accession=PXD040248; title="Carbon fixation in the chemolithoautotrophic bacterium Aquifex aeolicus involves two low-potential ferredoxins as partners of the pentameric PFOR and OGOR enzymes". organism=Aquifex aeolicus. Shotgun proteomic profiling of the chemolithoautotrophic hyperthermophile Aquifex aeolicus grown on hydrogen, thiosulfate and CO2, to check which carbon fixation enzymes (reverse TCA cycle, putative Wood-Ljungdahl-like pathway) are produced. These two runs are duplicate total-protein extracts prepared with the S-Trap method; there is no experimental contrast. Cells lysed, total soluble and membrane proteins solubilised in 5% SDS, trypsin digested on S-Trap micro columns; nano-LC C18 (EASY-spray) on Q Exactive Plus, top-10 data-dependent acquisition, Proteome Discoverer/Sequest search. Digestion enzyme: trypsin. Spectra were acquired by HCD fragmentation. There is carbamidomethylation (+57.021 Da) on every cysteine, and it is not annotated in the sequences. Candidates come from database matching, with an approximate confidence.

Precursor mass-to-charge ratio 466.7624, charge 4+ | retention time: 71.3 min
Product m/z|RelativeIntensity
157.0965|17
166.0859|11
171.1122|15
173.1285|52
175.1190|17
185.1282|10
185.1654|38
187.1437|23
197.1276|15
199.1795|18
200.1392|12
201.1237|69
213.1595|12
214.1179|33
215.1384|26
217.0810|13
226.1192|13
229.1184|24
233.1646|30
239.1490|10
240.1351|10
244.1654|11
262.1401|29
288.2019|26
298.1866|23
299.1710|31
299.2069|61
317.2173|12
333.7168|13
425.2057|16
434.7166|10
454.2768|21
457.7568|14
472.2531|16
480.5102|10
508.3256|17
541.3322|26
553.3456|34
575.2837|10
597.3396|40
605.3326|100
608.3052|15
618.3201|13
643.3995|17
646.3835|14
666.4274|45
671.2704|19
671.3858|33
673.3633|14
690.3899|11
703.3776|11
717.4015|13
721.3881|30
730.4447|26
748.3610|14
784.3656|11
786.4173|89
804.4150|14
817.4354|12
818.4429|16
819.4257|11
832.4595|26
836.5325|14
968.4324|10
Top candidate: VEDTQKPTEGIIVHIGK
Confidence: 0.90
Also possible: none
Mods: none; Chemical formula: C82H138N22O27; Error: +5.5 ppm; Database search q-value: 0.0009; Source protein: Alanine--tRNA ligase (alaS, O67323); Position in protein: 515-531; Taxon: Aquifex aeolicus; Measured neutral mass: 1863.020 Da; Residues whose order the peaks leave open: V1-E2, D3-Q5, K6-E9, G10-I11, I15-K17
Peak annotations: y(3) (317.2173), y(4) (454.2768), y(5) (553.3456), y(6) (666.4274), y(6) 2+ (333.7168), y(8) (836.5325), y(12) 2+ (646.3835), y(15) 2+ (818.4429), b(2) (229.1184), y(3)-H2O (299.2069), a(2) (201.1237)